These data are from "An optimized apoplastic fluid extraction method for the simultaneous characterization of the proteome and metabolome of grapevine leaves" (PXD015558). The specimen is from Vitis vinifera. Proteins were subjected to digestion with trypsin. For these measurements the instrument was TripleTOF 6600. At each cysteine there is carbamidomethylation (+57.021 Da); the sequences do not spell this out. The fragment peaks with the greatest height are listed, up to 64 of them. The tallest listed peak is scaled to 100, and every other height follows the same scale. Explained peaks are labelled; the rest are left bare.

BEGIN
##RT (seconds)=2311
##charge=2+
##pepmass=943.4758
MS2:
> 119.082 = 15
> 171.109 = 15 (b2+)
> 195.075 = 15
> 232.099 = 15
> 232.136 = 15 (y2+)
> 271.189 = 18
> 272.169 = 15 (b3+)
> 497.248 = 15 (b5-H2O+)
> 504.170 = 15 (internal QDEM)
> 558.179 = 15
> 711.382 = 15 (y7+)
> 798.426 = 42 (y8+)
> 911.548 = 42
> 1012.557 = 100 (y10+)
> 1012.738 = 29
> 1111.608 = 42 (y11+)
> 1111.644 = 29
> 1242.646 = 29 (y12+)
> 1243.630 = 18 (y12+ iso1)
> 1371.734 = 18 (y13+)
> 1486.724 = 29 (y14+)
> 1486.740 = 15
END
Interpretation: GLTQDEMVTLSGAHTIGR
Probability: 99%
Other candidates: none found
Formula: C78H132N24O28S
Error: +0.4 ppm
Matched intensity: 66%
Neutral mass: 1884.937 Da